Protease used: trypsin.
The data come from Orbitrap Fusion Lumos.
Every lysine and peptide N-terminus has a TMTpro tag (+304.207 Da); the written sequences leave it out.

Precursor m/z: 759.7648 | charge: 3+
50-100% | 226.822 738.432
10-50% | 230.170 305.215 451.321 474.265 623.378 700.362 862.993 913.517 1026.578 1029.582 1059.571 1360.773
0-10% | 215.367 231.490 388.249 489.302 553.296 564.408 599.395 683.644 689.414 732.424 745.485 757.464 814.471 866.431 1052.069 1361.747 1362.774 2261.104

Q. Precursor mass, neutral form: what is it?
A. The calculation (m/z − 1.00728) × 3 returns 2276.273 Da.

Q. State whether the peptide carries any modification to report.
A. Yes. Modification(s): oxidation on M1.

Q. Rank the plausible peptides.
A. M[Oxidation]TPPGLDKLPEAVER [99%]

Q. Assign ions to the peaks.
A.
305.215 → intact tag
474.265 → y4
553.296 → b2
623.378 → y8++
700.362 → y6
738.432 → precursor-CH4SO+++
814.471 → y12++
862.993 → y13++
913.517 → y14++
1360.773 → y9

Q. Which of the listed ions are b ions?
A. b2.

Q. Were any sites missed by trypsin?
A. Cleavage did not occur after K8; the total is 1.

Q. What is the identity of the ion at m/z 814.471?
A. Peak at m/z 814.471, assigned y12++: the last 12 residues (PGLDKLPEAVER), charge 2+.